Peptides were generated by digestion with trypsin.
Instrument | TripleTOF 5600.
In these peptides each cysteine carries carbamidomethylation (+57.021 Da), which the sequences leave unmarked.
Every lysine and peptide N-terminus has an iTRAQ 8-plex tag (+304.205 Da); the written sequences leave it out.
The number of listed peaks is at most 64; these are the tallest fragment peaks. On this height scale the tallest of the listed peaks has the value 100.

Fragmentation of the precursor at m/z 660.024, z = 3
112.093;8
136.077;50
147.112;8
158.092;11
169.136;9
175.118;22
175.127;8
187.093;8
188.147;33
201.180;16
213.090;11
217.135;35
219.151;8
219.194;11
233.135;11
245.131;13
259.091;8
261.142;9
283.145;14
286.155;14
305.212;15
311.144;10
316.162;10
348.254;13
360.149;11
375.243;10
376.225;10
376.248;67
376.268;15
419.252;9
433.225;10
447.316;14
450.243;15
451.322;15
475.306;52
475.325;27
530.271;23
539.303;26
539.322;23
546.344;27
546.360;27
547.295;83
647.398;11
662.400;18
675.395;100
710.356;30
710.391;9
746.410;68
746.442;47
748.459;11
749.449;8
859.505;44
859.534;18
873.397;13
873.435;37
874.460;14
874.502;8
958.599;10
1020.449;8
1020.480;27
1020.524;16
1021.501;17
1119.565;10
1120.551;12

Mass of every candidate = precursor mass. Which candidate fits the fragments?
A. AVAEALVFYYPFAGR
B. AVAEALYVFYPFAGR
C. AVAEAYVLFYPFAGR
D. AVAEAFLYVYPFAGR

Answer A: AVAEALVFYYPFAGR.

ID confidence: secure
Interpreted peaks: 175.118 y1, 450.243 y4, 547.295 y5, 710.356 y6, 873.435 y7, 1020.480 y8, 1119.565 y9, 376.248 b1, 475.325 b2, 546.360 b3, 675.395 b4, 746.442 b5, 859.505 b6, 958.599 b7, 158.092 y1-NH3, 286.155 y3-NH3, 433.225 y4-NH3, 530.271 y5-NH3, 348.254 a1, 447.316 a2, 647.398 a4, 316.162 internal-PFA, 136.077 immonium Y, 305.212 whole tag